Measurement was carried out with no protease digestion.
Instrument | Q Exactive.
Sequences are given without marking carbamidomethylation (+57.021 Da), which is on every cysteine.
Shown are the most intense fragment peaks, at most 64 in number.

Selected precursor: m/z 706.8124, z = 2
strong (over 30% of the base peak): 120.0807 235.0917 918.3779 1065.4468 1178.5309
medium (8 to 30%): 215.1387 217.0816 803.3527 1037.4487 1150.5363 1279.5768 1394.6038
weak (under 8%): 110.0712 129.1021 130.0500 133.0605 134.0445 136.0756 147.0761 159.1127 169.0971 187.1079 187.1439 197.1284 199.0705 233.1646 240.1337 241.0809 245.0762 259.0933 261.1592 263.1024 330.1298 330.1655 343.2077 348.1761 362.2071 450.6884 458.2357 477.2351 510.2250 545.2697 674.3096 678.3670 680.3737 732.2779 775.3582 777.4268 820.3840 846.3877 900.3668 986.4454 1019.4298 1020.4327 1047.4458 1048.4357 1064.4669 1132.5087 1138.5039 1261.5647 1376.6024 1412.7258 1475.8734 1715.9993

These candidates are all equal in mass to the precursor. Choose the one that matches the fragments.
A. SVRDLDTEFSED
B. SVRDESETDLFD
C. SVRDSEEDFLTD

Choice C, SVRDSEEDFLTD.

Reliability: 0.99
Fragment annotation: 120.0807 = imm(F); 134.0445 = y1+; 159.1127 = a2+; 169.0971 = b2-H2O+; 187.1079 = b2+; 187.1439 = internal LT-CO; 197.1284 = internal LT-H2O; 215.1387 = internal LT; 217.0816 = y2-H2O+; 233.1646 = internal FL-CO; 235.0917 = y2+; 241.0809 = internal EE-H2O; 245.0762 = internal ED; 259.0933 = internal EE; 261.1592 = internal FL; 263.1024 = internal DF; 330.1655 = y3-H2O+; 343.2077 = b3+; 348.1761 = y3+; 362.2071 = internal FLT; 450.6884 = b8-H2O++; 458.2357 = b4+; 477.2351 = y4-H2O+; 545.2697 = b5+; 674.3096 = b6+; 775.3582 = a7+; 803.3527 = b7+; 900.3668 = b8-H2O+; 918.3779 = b8+; 1037.4487 = a9+; 1047.4458 = b9-H2O+; 1065.4468 = b9+; 1150.5363 = a10+; 1178.5309 = b10+; 1261.5647 = b11-H2O+; 1279.5768 = b11+